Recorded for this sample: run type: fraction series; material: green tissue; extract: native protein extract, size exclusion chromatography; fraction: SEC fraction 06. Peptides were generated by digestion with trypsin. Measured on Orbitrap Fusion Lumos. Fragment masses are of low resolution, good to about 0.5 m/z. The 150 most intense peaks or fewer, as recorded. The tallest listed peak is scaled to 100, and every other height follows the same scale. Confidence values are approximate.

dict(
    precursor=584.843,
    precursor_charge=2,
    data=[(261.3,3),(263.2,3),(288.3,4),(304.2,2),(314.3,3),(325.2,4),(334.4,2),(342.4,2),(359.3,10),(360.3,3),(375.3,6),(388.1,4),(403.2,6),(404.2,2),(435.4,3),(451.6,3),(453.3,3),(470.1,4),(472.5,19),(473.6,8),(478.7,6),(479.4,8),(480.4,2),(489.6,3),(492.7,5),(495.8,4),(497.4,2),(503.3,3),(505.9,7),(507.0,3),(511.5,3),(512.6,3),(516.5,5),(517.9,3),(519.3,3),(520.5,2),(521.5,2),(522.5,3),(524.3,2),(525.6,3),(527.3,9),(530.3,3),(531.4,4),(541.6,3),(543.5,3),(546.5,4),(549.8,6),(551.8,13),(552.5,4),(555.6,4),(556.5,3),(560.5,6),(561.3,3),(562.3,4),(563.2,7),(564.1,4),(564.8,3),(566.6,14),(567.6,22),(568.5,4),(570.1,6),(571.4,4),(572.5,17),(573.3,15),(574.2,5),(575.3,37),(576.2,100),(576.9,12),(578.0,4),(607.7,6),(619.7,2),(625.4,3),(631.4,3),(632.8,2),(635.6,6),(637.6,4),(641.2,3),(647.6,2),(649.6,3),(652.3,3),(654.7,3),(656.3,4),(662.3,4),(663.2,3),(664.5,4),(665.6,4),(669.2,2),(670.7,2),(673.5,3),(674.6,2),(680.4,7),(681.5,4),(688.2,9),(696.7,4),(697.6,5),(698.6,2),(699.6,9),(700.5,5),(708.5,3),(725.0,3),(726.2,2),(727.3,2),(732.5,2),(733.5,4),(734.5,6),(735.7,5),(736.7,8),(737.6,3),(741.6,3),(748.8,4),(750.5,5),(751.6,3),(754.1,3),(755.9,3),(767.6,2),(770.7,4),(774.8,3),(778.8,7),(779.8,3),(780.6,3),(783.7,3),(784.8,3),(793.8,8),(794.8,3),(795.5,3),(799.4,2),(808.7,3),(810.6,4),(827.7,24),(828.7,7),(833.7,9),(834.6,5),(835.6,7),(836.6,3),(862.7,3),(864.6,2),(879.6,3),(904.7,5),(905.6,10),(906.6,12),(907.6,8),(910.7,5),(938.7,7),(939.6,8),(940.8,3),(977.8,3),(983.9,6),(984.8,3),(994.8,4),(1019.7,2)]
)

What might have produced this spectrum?
ANGVQNILALR (95%)

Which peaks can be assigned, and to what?
288.3	y2
325.2	b4-NH3
359.3	y3
360.3	y3 isotope
472.5	y4
473.6	y4 isotope
567.6	y5-H2O or b6-NH3
576.2	precursor-H2O 2+
697.6	b7
698.6	b7 isotope
699.6	y6
700.5	y6 isotope
827.7	y7
828.7	y7 isotope
994.8	b10

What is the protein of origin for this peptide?
methylenetetrahydrofolate reductase (NADH) (SELMODRAFT_146279, D8RDX1), residues 101 to 111 (not unique: other genes encoding it, 1).

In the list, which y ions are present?
y2, y3, y4, y6 and y7.

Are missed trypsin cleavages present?
No.

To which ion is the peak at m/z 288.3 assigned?
m/z 288.3 represents y2, namely the last 2 residues (LR), charge 1+.